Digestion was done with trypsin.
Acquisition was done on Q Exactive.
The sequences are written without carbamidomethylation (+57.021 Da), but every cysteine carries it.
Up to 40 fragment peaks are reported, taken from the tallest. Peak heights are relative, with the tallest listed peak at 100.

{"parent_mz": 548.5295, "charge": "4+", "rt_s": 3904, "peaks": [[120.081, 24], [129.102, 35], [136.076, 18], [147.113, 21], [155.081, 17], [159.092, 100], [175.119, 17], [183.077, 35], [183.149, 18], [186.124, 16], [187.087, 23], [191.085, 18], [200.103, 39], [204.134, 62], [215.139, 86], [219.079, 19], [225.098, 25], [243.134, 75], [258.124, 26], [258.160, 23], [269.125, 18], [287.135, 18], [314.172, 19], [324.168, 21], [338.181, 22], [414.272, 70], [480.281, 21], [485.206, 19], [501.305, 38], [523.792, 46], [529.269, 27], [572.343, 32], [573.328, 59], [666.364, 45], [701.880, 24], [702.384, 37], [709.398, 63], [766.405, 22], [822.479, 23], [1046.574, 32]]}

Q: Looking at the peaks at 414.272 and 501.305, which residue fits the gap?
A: Peak-to-peak difference 87.033; matches serine (S), residue mass 87.032.

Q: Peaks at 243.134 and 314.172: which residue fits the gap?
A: The gap is 71.038, which matches alanine (A), residue mass 71.037.

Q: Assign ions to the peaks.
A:
159.092: imm. W
215.139: a2
243.134: b2
414.272: y4
709.398: y7
204.134: y2
573.328: y11++
523.792: y10++
666.364: y12++
200.103: int. AQ
501.305: y5
702.384: y13++ iso1
129.102: y1-H2O
1046.574: y10
572.343: y6
529.269: b5
258.124: int. AW
225.098: int. SH
701.880: y13++
822.479: y8
338.181: int. SHL
766.405: y14++
147.113: y1
480.281: y9++
324.168: int. VSH
314.172: b3
219.079: int. SM
191.085: int. SM-CO
287.135: int. AQS
269.125: int. AQS-H2O
186.124: y2-H2O

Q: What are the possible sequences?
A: LEAQSMEAWVSHLHASPLGK (prob. 99%)